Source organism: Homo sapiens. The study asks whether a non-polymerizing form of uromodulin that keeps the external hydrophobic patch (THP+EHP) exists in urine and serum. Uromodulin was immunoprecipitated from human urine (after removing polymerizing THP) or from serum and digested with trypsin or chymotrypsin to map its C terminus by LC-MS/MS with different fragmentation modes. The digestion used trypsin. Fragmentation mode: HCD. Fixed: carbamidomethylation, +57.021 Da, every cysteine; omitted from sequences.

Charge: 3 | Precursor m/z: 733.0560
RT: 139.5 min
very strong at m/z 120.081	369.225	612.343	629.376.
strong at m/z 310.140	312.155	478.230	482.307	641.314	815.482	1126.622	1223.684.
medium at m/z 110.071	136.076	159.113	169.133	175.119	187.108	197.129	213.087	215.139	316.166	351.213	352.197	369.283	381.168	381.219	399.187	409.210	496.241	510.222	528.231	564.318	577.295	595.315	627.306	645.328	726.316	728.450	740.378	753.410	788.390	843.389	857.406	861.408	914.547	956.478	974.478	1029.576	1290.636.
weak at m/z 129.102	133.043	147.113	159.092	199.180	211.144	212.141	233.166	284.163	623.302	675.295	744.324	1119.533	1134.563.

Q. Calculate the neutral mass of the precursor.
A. 2196.146 Da, i.e. (m/z − 1.00728) × 3.

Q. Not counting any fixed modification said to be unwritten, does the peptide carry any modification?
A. Yes, this peptide has deamidation on N12.

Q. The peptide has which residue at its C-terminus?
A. Residue: arginine (R).

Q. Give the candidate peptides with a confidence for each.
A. VSFPVDSELPPN(deam)VSVFIPPR (0.99)

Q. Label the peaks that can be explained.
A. y5 = 629.376, y11^2 = 612.343, y3 = 369.225, imm. F = 120.081, y7 = 815.482, y10 = 1126.622, internal PPN(deam) = 310.140, internal PVD = 312.155, y4 = 482.307, internal PVDSEL = 641.314, y11 = 1223.684, y1 = 175.119, internal PVDSE = 528.231, y6 = 728.450, y3-17 = 352.197, y8 = 914.547, internal PPN(deam)V = 409.210, y9 = 1029.576, internal PPN(deam)VS = 496.241, internal PVDS = 399.187, b9 = 974.478, internal PN(deam) = 213.087, b9-18 = 956.478, b2 = 187.108, b8 = 861.408, b8-18 = 843.389, internal PV = 197.129, b3-18 = 316.166, internal PV-28 = 169.133, a2 = 159.113, y3-18 = 351.213, b6-18 = 627.306, b6 = 645.328, internal LP = 211.144